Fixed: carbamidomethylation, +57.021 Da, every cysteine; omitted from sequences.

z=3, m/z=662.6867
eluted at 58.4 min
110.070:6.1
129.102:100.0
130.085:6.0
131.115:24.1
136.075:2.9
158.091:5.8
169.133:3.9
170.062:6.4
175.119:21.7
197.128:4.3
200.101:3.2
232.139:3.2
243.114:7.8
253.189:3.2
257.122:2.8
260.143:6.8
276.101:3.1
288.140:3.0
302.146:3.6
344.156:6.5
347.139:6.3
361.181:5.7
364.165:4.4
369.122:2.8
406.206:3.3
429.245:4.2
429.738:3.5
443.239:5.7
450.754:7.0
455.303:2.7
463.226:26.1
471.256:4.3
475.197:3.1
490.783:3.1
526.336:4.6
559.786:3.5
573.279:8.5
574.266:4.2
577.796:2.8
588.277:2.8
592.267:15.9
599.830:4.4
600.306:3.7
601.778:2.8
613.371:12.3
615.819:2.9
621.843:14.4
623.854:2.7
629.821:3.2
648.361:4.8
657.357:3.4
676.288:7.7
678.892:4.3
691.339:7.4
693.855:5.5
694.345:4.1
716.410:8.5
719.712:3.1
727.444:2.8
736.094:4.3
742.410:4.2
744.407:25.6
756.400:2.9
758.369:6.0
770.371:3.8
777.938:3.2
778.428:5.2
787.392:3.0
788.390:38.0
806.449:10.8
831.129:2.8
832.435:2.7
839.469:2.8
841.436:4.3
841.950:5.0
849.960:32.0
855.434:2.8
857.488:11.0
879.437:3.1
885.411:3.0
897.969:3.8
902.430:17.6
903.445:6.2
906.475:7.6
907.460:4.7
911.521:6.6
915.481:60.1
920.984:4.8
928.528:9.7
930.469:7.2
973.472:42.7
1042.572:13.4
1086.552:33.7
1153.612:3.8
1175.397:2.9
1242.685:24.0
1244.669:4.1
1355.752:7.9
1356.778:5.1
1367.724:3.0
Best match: [+28.0313]-QMSGAQIK[+28.0313]IANPVEGSSGR
Confidence in the match: high, 90%
Modified residues: dimethylation on the N-terminus and dimethylation on K8
Elemental formula: C83H144N26O28S
Backbone bonds with an ion: 17 of 18
Protein match: Poly(rC)-binding protein 1 (Pcbp1, P60335)
Neutral mass: 1985.038 Da
Fragment ions: 175.119 = y1, 232.139 = y2, 406.206 = y4, 463.226 = y5, 592.267 = y6, 691.339 = y7, 788.390 = y8, 902.430 = y9, 973.472 = y10, 1086.552 = y11, 1242.685 = y12, 621.843 = y12^2+, 1355.752 = y13, 742.410 = y14^2+, 777.938 = y15^2+, 806.449 = y16^2+, 849.960 = y17^2+, 915.481 = y18^2+, 288.140 = b2, 450.754 = b8^2+, 599.830 = b11^2+, 648.361 = b12^2+, 906.475 = b18^2+, 158.091 = y1-NH3, 302.146 = y3-NH3, 574.266 = y6-H2O, 770.371 = y8-H2O, 885.411 = y9-NH3, 841.436 = y17-NH3^2+, 897.969 = b18-NH3^2+, 129.102 = a1, 260.143 = a2, 169.133 = int PV-CO, 197.128 = int PV, 200.101 = int AQ, 276.101 = int MSG, 344.156 = int SGAQ, 347.139 = int MSGA

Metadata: In terms of species, the sample is from Mus musculus. Conditions of this sample: strain: C57BL/6; material: primary cortical neurons (embryonic, 7 days in vitro); medium: neurobasal medium with B27; extract: N-terminal peptide enrichment (TAILS); fraction: fraction 2. Digestion protease: trypsin. Setup: LTQ Orbitrap, HCD.